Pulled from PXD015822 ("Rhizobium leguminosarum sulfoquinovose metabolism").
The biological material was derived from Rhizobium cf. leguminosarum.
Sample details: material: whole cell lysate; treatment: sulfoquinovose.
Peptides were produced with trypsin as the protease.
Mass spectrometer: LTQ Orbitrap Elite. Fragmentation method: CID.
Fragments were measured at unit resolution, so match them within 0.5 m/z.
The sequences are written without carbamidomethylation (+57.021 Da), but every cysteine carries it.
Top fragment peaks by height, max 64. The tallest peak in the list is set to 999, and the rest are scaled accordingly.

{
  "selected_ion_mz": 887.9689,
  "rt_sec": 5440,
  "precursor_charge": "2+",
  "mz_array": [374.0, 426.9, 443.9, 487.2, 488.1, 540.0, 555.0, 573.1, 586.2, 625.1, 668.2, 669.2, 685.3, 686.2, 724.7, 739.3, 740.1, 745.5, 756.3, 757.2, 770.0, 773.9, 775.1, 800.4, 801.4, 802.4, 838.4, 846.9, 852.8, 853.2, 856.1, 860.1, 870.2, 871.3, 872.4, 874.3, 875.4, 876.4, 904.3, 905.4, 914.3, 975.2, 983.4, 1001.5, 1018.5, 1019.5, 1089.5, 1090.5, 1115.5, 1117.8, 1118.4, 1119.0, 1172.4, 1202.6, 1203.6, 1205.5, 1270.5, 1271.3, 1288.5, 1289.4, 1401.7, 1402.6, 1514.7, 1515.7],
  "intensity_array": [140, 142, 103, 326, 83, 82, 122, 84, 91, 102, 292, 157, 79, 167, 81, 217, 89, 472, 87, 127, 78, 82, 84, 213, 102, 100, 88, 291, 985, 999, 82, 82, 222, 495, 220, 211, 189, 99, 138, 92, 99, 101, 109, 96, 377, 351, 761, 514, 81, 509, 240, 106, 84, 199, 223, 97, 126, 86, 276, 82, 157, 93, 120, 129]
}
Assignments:
ion	m/z
y3	374.0
y4	487.2
y4 13C	488.1
b5-H2O	555.0
b5	573.1
y5	586.2
b6-H2O	668.2
y6	685.3
b6	686.2
b7-H2O	739.3
b7-H2O 13C	740.1
b7	757.2
y7	800.4
y7 13C	801.4
y8	871.3
y8 13C	872.4
b8	904.3
b8 13C	905.4
b9	975.2
y9	1018.5
y10	1089.5
y10 13C	1090.5
b11-NH3	1172.4
y11	1202.6
b12-H2O	1270.5
b12-H2O 13C	1271.3
b12	1288.5
b12 13C	1289.4
b13	1401.7
b13 13C	1402.6
b14	1514.7
b14 13C	1515.7
Match: EAEDQIAFADVVIINK (strong)
PTMs: none; Calculated mass: 1773.9149 Da; Error: +4.7 ppm; Intensity explained: 48%; Backbone bonds with an ion: 10 of 15; Measured neutral mass: 1773.923 Da